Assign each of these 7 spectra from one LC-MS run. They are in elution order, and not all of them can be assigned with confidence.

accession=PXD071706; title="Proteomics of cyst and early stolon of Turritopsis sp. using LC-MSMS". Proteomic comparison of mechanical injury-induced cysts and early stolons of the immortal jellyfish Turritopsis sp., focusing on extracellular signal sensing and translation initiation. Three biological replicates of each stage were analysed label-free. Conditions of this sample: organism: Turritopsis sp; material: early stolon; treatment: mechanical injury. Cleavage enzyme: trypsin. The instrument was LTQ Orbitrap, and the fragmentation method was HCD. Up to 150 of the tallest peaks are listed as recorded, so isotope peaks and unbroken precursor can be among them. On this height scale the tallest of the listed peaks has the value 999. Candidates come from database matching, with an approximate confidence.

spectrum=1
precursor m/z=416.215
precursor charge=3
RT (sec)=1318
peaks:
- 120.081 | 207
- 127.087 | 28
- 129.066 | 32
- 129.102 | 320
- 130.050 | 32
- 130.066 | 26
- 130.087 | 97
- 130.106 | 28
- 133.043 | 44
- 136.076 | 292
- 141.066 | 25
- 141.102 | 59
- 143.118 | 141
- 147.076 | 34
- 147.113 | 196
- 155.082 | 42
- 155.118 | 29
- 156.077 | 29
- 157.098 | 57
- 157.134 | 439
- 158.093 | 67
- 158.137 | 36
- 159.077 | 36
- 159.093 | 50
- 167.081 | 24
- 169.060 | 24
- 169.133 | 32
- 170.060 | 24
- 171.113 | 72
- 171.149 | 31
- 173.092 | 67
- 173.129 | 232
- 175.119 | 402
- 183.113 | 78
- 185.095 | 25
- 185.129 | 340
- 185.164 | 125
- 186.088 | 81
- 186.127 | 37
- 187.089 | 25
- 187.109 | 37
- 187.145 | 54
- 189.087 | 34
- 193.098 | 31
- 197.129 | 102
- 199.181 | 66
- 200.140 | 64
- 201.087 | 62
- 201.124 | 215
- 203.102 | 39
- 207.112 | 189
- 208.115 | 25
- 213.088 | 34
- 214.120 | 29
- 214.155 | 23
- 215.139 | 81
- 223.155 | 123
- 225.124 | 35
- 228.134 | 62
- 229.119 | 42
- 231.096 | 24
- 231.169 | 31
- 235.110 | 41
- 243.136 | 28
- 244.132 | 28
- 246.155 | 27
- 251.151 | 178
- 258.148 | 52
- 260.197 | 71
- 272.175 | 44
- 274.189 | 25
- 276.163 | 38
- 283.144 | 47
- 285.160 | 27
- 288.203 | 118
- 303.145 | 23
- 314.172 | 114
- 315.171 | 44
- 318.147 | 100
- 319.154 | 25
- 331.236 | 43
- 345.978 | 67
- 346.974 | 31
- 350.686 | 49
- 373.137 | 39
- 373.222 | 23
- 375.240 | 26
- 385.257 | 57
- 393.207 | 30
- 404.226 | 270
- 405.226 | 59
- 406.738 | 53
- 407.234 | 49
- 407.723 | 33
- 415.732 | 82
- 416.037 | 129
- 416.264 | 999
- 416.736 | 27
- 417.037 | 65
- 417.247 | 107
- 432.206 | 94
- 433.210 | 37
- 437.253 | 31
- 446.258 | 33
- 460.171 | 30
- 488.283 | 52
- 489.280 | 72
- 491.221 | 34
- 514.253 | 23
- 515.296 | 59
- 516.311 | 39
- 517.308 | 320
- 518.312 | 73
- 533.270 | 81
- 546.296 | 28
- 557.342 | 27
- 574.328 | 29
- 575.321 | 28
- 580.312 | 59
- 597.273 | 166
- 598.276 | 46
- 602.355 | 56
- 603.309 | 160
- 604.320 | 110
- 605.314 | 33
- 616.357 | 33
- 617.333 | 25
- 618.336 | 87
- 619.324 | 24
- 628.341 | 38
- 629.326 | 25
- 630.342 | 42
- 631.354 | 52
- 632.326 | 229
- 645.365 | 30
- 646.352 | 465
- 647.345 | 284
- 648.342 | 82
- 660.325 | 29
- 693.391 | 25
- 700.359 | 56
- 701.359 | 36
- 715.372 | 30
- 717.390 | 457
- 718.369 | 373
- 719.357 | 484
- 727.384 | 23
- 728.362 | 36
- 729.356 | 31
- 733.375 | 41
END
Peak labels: y1 +K 147.113 | y2 +L 260.197 | y3 +A 331.236 | y4 +D 446.258 | y5 +A 517.308 | y6 +E 646.352 | y7 +A 717.390 | b7 729.356 | y1-H2O 129.102 | y1-NH3 130.087 | y6-H2O 628.341 | y6-NH3 629.326 | y7-NH3 700.359 | y7-NH3++ 350.686 | b2-H2O 169.060 | a2 159.077 | a3 258.148 | a7 701.359 | y5 isotope 518.312
Best hit: EGVDKAEADALK isolated at M+1
ID confidence: 0.99
Not ruled out: none close
Monoisotopic mass: 1244.6248 Da
Observed mass: 1245.623 Da (M+1 peak)

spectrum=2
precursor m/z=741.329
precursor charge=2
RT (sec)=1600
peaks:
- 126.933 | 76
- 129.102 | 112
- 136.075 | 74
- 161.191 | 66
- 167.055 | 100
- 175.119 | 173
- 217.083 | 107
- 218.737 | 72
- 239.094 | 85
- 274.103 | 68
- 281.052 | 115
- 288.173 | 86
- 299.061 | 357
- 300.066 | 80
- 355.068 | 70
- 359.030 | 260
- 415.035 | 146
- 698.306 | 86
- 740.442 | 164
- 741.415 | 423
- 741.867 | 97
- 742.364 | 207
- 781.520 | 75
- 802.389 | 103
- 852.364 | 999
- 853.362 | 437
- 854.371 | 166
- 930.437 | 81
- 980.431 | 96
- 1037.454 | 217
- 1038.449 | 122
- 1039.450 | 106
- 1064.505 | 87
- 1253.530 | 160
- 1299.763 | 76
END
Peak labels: y1 +R 175.119 | y5 698.306 | y7 +PG 852.364 | y8 +Q 980.431 | y9 +G 1037.454 | y11 +SE 1253.530 | int SE 217.083 | int SEG 274.103 | y7 isotope 853.362 | y7 2nd isotope 854.371 | y9 isotope 1038.449 | y9 2nd isotope 1039.450
Best hit: AGVSEGQPGTFC[Carbamidomethyl]DR isolated at M+1
ID confidence: 0.90
Not ruled out: none close
Monoisotopic mass: 1479.6412 Da
Observed mass: 1480.643 Da (M+1 peak)

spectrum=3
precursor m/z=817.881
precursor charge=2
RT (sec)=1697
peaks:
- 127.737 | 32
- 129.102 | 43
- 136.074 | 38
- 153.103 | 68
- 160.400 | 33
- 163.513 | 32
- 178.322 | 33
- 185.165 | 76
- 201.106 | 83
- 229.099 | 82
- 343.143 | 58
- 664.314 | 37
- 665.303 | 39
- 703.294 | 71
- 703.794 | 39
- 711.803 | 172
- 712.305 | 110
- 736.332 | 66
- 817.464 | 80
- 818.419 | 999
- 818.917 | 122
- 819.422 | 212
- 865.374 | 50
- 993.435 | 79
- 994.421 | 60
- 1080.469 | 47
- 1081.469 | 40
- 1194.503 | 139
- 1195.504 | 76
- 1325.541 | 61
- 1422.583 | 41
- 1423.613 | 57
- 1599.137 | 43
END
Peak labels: y7 736.332 | y8 +E 865.374 | y10 +GA 993.435 | y11 +S 1080.469 | y12 +N 1194.503 | y13 +M 1325.541 | y14 +P 1422.583 | y14++ 711.803 | y1-H2O 129.102 | y14-NH3++ 703.294 | a2 185.165 | int PM-CO 201.106 | int PM 229.099 | int PMN 343.143 | y14-NH3++ isotope 703.794 | y14++ isotope 712.305 | y11 isotope 1081.469 | y12 isotope 1195.504
Best hit: VLPMNSGAEGGE[Methyl]TAC[Carbamidomethyl]K
ID confidence: 0.35
Not ruled out: none close
Observed mass: 1633.747 Da

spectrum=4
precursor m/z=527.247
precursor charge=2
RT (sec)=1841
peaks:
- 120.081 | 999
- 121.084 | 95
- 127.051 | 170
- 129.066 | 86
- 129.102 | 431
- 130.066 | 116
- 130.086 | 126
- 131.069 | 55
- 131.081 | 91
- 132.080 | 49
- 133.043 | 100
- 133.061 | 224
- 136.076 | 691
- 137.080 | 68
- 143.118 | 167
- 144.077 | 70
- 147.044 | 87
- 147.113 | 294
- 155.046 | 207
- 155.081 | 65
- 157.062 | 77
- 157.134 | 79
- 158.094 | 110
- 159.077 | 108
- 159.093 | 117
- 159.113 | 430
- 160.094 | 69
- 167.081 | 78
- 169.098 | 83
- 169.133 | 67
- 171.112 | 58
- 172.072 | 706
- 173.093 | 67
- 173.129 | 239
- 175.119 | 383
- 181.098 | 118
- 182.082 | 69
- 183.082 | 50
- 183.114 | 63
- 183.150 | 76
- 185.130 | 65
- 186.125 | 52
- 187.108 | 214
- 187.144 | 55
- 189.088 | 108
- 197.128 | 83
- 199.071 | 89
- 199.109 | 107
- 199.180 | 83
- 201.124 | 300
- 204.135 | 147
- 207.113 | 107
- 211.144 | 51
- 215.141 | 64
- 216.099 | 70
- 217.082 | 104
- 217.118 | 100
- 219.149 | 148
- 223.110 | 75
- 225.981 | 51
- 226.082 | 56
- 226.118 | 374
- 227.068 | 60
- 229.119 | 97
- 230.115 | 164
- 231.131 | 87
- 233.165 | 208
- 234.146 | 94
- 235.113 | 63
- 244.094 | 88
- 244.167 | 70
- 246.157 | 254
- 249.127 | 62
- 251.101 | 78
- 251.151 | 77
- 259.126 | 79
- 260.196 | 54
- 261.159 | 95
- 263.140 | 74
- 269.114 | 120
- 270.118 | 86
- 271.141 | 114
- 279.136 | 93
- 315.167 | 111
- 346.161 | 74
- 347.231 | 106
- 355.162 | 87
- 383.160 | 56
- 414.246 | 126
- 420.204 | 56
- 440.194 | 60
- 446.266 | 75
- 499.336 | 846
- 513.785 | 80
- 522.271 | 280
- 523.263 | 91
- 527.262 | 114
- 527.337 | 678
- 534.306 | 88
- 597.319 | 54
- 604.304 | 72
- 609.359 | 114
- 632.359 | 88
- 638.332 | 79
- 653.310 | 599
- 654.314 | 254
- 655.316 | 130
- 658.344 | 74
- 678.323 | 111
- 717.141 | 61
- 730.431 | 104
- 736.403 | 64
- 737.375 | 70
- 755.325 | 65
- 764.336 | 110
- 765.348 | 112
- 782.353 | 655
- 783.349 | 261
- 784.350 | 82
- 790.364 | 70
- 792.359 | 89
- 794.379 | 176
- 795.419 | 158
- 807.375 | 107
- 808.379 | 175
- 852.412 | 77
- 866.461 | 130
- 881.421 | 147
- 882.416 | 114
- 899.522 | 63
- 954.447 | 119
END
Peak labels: y1 +R 175.119 | y2 +A 246.157 | y4 +FE 522.271 | y5 +M 653.310 | y6 +E 782.353 | y7 +V 881.421 | b2 +GN 172.072 | b3 +V 271.141 | y1-NH3 158.094 | y6-H2O 764.336 | b2-NH3 155.046 | b4-NH3 383.160 | a2 144.077 | F immonium 120.081 | F immonium isotope 121.084 | y5 isotope 654.314 | y5 2nd isotope 655.316 | y6 isotope 783.349 | y6 2nd isotope 784.350
Best hit: GNVEMFEAR isolated at M+1
ID confidence: 0.99
Not ruled out: none close
Monoisotopic mass: 1051.4757 Da
Observed mass: 1052.479 Da (M+1 peak)

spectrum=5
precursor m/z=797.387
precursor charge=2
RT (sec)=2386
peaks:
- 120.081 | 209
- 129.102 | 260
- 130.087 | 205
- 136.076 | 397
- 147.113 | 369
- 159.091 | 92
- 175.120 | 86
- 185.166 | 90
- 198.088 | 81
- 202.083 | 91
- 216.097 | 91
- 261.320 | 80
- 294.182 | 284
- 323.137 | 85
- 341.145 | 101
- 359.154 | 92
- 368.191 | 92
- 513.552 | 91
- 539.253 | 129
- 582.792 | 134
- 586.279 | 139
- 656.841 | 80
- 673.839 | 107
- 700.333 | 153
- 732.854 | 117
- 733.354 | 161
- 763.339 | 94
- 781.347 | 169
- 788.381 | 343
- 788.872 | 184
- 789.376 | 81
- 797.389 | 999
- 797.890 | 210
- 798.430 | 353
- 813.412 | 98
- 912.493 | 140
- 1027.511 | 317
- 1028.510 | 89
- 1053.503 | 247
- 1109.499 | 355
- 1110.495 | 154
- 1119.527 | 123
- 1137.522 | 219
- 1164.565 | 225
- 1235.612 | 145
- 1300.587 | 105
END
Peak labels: no assignments
Best hit: no peptide assigned
Observed mass: 1592.759 Da

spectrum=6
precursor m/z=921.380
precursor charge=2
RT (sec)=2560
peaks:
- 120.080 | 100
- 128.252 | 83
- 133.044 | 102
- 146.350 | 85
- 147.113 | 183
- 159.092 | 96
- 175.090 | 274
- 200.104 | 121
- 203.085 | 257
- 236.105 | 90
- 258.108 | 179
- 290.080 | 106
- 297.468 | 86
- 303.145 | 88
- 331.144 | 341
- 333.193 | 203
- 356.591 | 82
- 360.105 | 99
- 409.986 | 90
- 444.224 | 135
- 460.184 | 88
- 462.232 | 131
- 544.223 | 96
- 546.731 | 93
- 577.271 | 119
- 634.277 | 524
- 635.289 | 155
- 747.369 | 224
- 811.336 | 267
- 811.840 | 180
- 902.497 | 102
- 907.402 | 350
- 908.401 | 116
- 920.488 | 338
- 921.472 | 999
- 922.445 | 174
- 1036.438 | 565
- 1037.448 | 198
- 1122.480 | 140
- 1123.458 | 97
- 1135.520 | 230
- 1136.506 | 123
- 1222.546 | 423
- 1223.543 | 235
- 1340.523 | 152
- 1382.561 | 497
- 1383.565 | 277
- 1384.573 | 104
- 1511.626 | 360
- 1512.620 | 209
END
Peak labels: y1 +K 147.113 | y2 +W 333.193 | y3 +E 462.232 | y9 1135.520 | y10 +S 1222.546 | y11 +C[Carbamidomethyl] 1382.561 | y12 +E 1511.626 | b2 +MA 203.085 | b3 +Q 331.144 | b4 +E 460.184 | y3-H2O 444.224 | y13-H2O++ 811.336 | a2 175.090 | a3 303.145 | int AQ 200.104 | int QE 258.108 | int EC[Carbamidomethyl] 290.080 | C(cam) immonium 133.044 | W immonium 159.092 | y13-H2O++ isotope 811.840 | y10 isotope 1223.543 | y11 isotope 1383.565 | y11 2nd isotope 1384.573 | y12 isotope 1512.620
Best hit: MAQEC[Carbamidomethyl]SAEC[Carbamidomethyl]LGE[Methyl]EWK
ID confidence: 0.45
Not ruled out: MAQEC[Carbamidomethyl]SAE[Methyl]C[Carbamidomethyl]LGEEWK, 0.40
Observed mass: 1840.745 Da

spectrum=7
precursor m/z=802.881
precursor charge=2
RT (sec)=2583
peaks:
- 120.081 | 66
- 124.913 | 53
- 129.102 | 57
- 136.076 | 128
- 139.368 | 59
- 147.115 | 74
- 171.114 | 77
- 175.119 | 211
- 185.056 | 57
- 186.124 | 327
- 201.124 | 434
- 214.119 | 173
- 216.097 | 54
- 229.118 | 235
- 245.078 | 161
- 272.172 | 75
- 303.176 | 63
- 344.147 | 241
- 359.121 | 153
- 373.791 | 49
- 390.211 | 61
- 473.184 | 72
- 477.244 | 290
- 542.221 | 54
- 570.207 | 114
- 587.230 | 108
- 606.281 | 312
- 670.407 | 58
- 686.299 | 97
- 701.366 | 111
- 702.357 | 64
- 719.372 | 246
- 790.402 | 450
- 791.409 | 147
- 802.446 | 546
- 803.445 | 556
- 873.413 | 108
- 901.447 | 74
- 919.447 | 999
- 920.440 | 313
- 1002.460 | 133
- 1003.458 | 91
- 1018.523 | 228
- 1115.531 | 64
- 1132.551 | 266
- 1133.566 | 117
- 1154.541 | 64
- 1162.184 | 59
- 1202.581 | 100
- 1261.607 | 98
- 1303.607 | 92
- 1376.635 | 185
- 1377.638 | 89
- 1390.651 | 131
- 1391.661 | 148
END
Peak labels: y1 +R 175.119 | y2 +Q 303.176 | y9 1018.523 | y10 +N 1132.551 | y11 +E 1261.607 | y12 +D 1376.635 | b2 +DL 229.118 | b3 +D 344.147 | b4 +E 473.184 | b5 +N 587.230 | y10-NH3 1115.531 | b5-NH3 570.207 | a2 201.124 | int DEN 359.121 | y12 isotope 1377.638
Best hit: DLDENTE[Methyl]ALESAQR
ID confidence: 0.20
Not ruled out: DLDENTEALE[Methyl]SAQR, 0.20
Observed mass: 1603.747 Da